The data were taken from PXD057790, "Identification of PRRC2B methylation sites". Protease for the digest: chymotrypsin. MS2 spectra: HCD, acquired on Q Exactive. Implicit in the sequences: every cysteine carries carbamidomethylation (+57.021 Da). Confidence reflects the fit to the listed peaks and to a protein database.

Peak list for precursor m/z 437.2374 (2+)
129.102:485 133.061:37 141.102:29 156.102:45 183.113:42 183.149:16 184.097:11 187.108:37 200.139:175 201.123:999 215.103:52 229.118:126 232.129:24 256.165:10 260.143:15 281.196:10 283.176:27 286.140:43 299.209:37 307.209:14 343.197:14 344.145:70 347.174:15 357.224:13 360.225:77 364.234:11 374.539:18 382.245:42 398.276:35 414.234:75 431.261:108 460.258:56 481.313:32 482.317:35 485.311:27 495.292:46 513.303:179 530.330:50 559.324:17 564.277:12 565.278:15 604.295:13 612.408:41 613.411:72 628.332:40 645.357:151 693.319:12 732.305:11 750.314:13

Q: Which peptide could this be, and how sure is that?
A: DIDVAKVN (firm)

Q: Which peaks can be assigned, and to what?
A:
- y1, 133.061
- int. AK, 200.139
- a2, 201.123
- y2-NH3, 215.103
- b2, 229.118
- y2, 232.129
- int. DVA, 286.140
- int. VAK, 299.209
- y3-NH3, 343.197
- b3, 344.145
- y3, 360.225
- int. VAKV, 398.276
- y4-NH3, 414.234
- y4, 431.261
- y5-NH3, 513.303
- y5, 530.330
- y6-NH3, 628.332
- y6, 645.357

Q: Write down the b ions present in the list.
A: b2 and b3.

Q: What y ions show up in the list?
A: y1, y2, y3, y4, y5 and y6.